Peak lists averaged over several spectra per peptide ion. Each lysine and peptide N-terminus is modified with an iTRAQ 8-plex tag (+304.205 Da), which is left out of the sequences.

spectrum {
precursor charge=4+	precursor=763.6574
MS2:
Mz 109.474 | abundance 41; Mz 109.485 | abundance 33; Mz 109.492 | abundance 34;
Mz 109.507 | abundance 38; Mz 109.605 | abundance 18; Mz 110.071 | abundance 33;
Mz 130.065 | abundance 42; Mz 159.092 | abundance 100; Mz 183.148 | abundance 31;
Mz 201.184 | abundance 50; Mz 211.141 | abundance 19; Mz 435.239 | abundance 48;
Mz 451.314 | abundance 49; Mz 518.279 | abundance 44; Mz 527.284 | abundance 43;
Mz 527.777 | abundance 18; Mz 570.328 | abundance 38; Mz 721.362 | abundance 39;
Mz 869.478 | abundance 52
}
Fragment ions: 110.071 [immonium H], 159.092 [immonium W], 183.148 [PL-CO internal], 211.141 [PL internal], 435.239 [b5++], 451.314 [y1], 518.279 [b7-H2O++], 527.284 [b7++], 527.777 [b7++ isotope], 570.328 [b2], 721.362 [b10++], 869.478 [b5]
Rank 1: QHVEAPSMWAIFPLQDMMALK
Probability: 0.90
PTMs: only the fixed ones; Elemental formula: C125[13C]14H219N33[15N]2O35S3; Share of listed intensity explained: 67%; Bond coverage: 5 of 20

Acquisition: Source organism: Arabidopsis thaliana. Dissociation method: HCD.